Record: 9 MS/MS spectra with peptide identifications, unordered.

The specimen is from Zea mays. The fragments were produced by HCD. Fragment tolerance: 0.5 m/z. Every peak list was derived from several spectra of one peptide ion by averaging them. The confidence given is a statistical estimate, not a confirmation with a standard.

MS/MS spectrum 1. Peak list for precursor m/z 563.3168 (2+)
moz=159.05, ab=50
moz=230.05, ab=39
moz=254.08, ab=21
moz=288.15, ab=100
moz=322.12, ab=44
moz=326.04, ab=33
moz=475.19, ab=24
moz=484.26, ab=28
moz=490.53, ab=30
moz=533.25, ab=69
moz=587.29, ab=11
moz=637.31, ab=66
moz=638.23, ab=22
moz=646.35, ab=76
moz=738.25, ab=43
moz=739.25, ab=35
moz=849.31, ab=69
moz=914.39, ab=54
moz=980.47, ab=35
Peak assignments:
533.25 → y5
646.35 → y6
484.26 → y9^2
159.05 → b2
490.53 → b10^2
475.19 → y9-H2O^2
254.08 → b3-H2O
Suggested sequence: TGLHALSIDAK - 0.90
Calculated mass: 1124.6190 Da
Backbone bonds with an ion: 4 of 10
Order not fixed by the main ion series: T1-G2, L3-A5, S7-A10

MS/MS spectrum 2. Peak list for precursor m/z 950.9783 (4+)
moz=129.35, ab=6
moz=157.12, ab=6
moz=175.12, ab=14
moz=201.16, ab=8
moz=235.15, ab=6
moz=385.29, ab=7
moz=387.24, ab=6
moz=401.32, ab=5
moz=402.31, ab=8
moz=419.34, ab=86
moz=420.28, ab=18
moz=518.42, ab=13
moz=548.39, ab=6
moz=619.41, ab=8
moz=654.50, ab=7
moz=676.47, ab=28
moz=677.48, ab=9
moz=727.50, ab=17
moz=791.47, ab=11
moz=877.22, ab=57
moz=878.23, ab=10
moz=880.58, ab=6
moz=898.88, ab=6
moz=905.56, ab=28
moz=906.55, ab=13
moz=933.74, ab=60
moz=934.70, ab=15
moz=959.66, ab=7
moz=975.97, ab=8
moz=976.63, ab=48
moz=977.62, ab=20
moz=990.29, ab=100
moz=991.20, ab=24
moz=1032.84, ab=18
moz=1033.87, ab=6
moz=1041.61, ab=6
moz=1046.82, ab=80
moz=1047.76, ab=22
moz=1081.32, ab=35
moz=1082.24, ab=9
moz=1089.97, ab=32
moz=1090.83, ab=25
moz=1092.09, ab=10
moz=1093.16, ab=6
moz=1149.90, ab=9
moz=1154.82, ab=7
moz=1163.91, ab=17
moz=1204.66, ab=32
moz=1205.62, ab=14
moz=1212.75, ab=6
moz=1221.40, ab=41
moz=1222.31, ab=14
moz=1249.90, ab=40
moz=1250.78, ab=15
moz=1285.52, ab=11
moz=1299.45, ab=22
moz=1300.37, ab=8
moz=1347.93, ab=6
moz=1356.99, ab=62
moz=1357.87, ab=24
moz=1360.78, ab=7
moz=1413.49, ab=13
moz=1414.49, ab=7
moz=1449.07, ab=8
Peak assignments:
175.12 → y1
419.34 → y3
518.42 → y4
619.41 → y5
676.47 → y6
791.47 → y7
905.56 → y8
976.63 → y9
1204.66 → y11
1360.78 → y13
385.29 → b3
654.50 → b6
880.58 → b8
877.22 → b16^2
933.74 → b17^2
990.29 → b18^2
1046.82 → b19^2
1089.97 → b20^2
1163.91 → b21^2
1221.40 → b22^2
1249.90 → b23^2
1299.45 → b24^2
1356.99 → b25^2
1413.49 → b26^2
1449.07 → b27^2
157.12 → y1-H2O
401.32 → y3-H2O
402.31 → y3-NH3
1081.32 → b20-H2O^2
1347.93 → b25-H2O^2
727.50 → b13^2 or b20^3
420.28 → y3 isotope
677.48 → y6 isotope
906.55 → y8 isotope
977.62 → y9 isotope
1205.62 → y11 isotope
Suggested sequence: RVEPTAPESGC[+57.0215]LRPSDIILSFDGVDIANDGTVPFR - 0.99
Calculated mass: 3799.8839 Da
Backbone bonds with an ion: 21 of 34
Order not fixed by the main ion series: R1-E3, P4-A6, P7-E8, S9-D16, P33-F34

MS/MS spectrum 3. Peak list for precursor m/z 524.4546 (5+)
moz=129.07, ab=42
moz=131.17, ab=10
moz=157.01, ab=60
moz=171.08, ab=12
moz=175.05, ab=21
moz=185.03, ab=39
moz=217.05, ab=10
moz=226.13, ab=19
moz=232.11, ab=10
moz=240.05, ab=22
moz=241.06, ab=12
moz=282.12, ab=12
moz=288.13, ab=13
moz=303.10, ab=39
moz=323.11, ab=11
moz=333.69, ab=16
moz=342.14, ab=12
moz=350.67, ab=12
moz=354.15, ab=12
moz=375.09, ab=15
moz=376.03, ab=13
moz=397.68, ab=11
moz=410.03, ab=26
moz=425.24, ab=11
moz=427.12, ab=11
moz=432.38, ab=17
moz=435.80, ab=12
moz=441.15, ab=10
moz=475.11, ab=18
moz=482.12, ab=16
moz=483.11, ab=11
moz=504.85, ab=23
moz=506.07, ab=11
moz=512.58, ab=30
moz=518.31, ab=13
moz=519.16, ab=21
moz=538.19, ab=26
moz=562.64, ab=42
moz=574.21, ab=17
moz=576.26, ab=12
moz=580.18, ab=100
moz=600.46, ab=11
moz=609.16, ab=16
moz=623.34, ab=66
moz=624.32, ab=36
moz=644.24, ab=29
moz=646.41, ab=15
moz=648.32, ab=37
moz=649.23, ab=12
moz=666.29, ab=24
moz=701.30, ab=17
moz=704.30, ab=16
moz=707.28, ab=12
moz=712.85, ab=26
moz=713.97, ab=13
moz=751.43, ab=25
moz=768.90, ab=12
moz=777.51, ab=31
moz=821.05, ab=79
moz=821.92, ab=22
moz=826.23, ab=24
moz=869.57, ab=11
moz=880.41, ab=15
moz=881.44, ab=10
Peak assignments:
175.05 → y1
288.13 → y2
425.24 → y3
623.34 → y5
751.43 → y6
880.41 → y7
504.85 → y8^2
648.32 → y11^2
712.85 → y12^2
777.51 → y13^2
821.05 → y14^2
869.57 → y15^2
580.18 → y15^3
185.03 → b2
282.12 → b3
538.19 → b5
666.29 → b6
157.01 → a2 or y1-H2O
Suggested sequence: SPPQQQQSPSEEGDDKEKPTHLR - 0.99
Calculated mass: 2617.2368 Da
Backbone bonds with an ion: 16 of 22
Order not fixed by the main ion series: S1-P2, Q7-S8, G13-D15, P19-T20

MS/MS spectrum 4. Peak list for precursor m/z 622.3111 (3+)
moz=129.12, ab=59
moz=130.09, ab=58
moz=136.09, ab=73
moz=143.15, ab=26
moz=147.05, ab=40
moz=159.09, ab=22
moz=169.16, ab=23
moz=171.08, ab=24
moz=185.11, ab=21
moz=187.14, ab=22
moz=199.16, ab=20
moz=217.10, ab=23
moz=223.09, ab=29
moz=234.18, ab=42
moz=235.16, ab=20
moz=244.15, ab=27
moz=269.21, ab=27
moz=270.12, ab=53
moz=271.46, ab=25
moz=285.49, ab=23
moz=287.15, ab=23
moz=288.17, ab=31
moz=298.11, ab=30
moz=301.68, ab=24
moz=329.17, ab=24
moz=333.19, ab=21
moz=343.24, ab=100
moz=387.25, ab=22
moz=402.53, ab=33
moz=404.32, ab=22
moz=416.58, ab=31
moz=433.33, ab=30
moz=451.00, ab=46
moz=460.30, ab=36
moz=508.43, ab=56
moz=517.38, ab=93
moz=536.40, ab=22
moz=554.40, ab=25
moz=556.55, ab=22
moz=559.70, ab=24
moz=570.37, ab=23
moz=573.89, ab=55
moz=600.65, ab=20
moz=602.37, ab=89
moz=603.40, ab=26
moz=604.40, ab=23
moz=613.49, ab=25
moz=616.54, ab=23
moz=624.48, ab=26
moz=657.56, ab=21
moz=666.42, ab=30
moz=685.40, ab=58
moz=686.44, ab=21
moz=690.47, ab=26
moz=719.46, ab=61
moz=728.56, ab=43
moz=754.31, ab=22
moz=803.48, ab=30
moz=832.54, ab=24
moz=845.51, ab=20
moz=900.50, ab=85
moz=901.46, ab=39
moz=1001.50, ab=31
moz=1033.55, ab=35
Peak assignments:
147.05 → y1
234.18 → y2
333.19 → y3
404.32 → y4
719.46 → y7
832.54 → y8
433.33 → b3
570.37 → b4
685.40 → b5
343.24 → b5^2
460.30 → b7^2
573.89 → b9^2
387.25 → y4-NH3
129.12 → a1 or y1-H2O
217.10 → b3^2 or y2-NH3
508.43 → b8-H2O^2 or y10-H2O^2
517.38 → y10^2 or b8^2
1033.55 → b8 or y10
616.54 → parent-H2O^3
686.44 → b5 isotope
Suggested sequence: RFEHDFSNLVSEAVSK - 0.99
Calculated mass: 1863.9115 Da
Backbone bonds with an ion: 10 of 15
Order not fixed by the main ion series: R1-E3, F6-S7, V10-E12

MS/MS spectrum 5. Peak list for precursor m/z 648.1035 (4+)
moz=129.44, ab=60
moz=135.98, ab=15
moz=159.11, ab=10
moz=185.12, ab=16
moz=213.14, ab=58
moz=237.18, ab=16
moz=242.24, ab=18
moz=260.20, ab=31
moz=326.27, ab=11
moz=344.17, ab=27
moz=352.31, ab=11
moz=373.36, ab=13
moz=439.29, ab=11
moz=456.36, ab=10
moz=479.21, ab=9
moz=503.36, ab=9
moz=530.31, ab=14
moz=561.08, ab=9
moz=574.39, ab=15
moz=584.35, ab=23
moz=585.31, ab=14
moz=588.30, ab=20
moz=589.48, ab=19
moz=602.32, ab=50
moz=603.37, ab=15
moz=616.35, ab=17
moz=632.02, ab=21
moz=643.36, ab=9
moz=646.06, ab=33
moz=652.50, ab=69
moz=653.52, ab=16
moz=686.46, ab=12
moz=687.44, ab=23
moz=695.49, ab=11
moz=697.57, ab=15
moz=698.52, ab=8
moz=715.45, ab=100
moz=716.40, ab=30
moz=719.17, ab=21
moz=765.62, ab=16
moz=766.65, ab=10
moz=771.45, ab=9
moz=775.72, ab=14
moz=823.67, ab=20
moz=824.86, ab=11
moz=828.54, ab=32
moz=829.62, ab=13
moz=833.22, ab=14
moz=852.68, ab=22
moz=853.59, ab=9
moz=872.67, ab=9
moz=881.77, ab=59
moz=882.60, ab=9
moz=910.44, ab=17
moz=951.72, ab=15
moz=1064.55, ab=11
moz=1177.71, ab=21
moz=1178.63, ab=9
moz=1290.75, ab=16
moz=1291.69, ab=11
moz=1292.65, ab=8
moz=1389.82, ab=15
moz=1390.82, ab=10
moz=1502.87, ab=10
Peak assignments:
260.20 → y2
373.36 → y3
852.68 → y8
719.17 → y14^2
775.72 → y15^2
833.22 → y16^2
881.77 → y17^2
588.30 → y17^3
237.18 → b2
352.31 → b3
439.29 → b4
602.32 → b5
715.45 → b6
828.54 → b7
242.24 → y2-H2O
872.67 → y17-H2O^2
584.35 → b5-H2O
574.39 → a5
687.44 → a6
603.37 → b5 isotope
716.40 → b6 isotope
829.62 → b7 isotope
853.59 → y8 isotope
Suggested sequence: VHDSYILPDISASDHSPLGLVLKL - 0.99
Calculated mass: 2588.3850 Da
Backbone bonds with an ion: 12 of 23
Order not fixed by the main ion series: V1-H2, S11-S16, P17-V21, K23-L24

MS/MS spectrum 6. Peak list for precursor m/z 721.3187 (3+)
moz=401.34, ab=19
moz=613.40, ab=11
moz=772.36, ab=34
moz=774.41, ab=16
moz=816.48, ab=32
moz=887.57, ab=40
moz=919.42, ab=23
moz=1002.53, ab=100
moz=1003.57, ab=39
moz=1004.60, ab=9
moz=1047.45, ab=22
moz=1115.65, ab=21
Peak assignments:
401.34 → y3
816.48 → y7
887.57 → y8
1002.53 → y9
1115.65 → y10
772.36 → b8
919.42 → b9
1047.45 → b10
613.40 → y5-H2O or y11-H2O^2
1003.57 → y9 isotope
Suggested sequence: SHSSDNSGM[+15.9949]QIDANADDLIR - 0.90
Calculated mass: 2160.9342 Da
Backbone bonds with an ion: 7 of 19
Order not fixed by the main ion series: S1-G8, N14-D17, L18-R20

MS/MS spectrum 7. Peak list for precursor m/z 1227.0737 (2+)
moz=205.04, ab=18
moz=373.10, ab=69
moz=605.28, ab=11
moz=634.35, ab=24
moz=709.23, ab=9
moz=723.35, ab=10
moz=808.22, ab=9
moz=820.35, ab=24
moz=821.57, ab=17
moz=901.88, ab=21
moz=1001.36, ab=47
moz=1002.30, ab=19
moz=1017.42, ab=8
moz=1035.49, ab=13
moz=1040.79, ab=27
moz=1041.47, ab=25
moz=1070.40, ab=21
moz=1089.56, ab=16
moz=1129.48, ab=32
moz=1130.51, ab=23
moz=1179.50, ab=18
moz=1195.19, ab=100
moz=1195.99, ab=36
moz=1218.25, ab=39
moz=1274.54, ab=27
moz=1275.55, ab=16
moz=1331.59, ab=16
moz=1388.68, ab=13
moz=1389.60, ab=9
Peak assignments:
634.35 → y6
1179.50 → y13
808.22 → y17^2
373.10 → b4
1001.36 → b9
1274.54 → b12
1331.59 → b13
1388.68 → b14
723.35 → b15^2
1089.56 → y22-H2O^2
605.28 → b6-H2O
820.35 → b8-H2O
1070.40 → b10-H2O
1041.47 → b21^2 or y21^2
1218.25 → parent-H2O^2
1002.30 → b9 isotope
1275.55 → b12 isotope
1389.60 → b14 isotope
Suggested sequence: SAVDHLSQYSGEGGGGGM[+15.9949]LYVPAGK - 0.90
Calculated mass: 2452.1329 Da
Backbone bonds with an ion: 8 of 24
Order not fixed by the main ion series: S1-D4, H5-Q8, S10-E12, G16-L19, Y20-K25

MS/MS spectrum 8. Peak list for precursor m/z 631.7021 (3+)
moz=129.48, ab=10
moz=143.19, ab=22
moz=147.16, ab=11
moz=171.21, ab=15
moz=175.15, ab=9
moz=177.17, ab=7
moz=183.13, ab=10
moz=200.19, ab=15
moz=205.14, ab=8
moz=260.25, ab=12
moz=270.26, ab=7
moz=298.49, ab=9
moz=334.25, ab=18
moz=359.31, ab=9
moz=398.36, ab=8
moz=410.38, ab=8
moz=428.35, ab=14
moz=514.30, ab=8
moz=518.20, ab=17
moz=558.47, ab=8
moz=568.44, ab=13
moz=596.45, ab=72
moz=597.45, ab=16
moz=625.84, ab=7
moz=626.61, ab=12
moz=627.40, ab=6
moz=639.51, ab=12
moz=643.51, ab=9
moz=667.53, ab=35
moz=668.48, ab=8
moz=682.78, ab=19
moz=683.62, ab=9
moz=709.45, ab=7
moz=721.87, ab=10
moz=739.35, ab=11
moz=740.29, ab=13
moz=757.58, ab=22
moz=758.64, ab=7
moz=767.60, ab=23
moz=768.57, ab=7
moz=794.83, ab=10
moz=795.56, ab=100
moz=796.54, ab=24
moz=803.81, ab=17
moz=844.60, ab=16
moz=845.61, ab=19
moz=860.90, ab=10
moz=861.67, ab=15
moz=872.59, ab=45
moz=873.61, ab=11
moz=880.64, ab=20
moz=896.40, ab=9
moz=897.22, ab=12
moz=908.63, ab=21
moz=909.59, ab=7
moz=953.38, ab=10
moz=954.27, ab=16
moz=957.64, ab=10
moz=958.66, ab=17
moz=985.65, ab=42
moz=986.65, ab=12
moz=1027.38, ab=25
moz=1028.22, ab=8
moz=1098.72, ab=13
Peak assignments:
147.16 → y1
260.25 → y2
359.31 → y3
643.51 → y6
757.58 → y7
872.59 → y8
985.65 → y9
1098.72 → y10
270.26 → b2
171.21 → b3^2
428.35 → b4
596.45 → b6
667.53 → b7
334.25 → b7^2
795.56 → b8
398.36 → b8^2
908.63 → b9
410.38 → b4-H2O
639.51 → a7
568.44 → y5-H2O or a6
597.45 → b6 isotope
668.48 → b7 isotope
758.64 → y7 isotope
796.54 → b8 isotope
873.61 → y8 isotope
909.59 → b9 isotope
986.65 → y9 isotope
Suggested sequence: RLASPAAQILDNGNLVLK - 0.99
Calculated mass: 1892.0843 Da
Backbone bonds with an ion: 13 of 17
Order not fixed by the main ion series: R1-L2, P5-A6, G13-L15

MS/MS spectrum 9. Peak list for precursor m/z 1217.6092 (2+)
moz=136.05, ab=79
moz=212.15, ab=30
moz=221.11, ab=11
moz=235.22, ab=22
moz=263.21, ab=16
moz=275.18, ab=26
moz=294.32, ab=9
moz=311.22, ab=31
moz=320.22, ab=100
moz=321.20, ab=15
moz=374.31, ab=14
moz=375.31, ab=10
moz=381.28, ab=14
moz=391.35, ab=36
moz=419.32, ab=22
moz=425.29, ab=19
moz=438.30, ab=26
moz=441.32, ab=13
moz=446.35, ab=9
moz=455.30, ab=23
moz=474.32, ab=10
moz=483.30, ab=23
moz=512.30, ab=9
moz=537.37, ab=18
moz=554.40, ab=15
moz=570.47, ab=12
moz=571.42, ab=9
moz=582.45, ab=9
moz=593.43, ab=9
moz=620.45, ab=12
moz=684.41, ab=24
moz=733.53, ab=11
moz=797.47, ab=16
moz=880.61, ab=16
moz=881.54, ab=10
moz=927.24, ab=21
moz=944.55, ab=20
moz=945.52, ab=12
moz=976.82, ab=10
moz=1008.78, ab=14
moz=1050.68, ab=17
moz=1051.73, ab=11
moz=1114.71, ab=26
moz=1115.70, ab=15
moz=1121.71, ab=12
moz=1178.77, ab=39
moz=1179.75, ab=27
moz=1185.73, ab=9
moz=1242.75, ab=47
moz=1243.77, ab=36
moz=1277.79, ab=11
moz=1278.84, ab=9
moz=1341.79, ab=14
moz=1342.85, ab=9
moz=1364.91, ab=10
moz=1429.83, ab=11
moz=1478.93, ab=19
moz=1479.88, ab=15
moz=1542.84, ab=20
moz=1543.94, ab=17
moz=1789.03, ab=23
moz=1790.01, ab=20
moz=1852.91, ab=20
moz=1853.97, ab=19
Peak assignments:
294.32 → y2
441.32 → y3
570.47 → y4
684.41 → y5
797.47 → y6
944.55 → y7
1114.71 → y9
1185.73 → y10
1242.75 → y11
1341.79 → y12
1542.84 → y14
1852.91 → y17
927.24 → y17^2
1008.78 → y18^2
320.22 → b3
419.32 → b4
582.45 → b5
391.35 → a4
554.40 → a5
136.05 → immonium Y
945.52 → y7 isotope
1115.70 → y9 isotope
1243.77 → y11 isotope
1342.85 → y12 isotope
1543.94 → y14 isotope
1853.97 → y17 isotope
Suggested sequence: VGYVYPNVNSVGAGLFLNEM[+15.9949]FK - 0.99
Calculated mass: 2433.2039 Da
Backbone bonds with an ion: 14 of 21
Order not fixed by the main ion series: V1-Y3, P6-V8, N9-S10, G14-L15, F21-K22